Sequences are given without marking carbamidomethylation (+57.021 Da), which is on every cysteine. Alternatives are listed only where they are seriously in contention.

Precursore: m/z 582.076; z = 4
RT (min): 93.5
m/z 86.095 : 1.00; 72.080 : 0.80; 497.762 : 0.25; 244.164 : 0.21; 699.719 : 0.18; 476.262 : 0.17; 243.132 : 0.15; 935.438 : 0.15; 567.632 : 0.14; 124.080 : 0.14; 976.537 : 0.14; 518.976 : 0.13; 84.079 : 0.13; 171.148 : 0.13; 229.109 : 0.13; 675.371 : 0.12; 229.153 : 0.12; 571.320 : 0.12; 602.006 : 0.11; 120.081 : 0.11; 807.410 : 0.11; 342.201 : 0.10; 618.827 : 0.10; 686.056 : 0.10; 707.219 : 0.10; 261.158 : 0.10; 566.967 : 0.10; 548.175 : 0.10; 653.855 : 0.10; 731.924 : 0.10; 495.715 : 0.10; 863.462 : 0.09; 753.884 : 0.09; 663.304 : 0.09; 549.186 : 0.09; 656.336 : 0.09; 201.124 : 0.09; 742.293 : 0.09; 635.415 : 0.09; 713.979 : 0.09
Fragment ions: 497.762 is y8(2+) | 618.827 is y10(2+) +EL | 675.371 is y11(2+) +I | 731.924 is y12(2+) +L | 699.719 is y18(3+) | 342.201 is b3 +VEI | 863.462 is b8 | 976.537 is b9 +L | 201.124 is a2 | 243.132 is internal-EI | 72.080 is immonium V | 84.079 is immonium K-NH3 | 86.095 is immonium L/I
Putative peptide: VEIAHIAELIELPVDHVEKK[+43.0058] - doubtful, 25% or VEIAHIAELIELPVDHVEK[+43.0058]K - doubtful, 15% or another sequence or form - tentative, 60%
Observed mass: 2324.275 Da

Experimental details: Sample organism: Morus alba. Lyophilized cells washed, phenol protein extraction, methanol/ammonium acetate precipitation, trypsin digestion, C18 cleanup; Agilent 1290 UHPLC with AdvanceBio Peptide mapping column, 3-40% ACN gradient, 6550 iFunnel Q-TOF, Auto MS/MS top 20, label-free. Sample details: material: suspension culture cells; extract: total protein, phenol extraction, tryptic digest. Enzyme used for proteolysis: trypsin. Spectra were recorded on 6550 iFunnel Q-TOF LC/MS using CID fragmentation.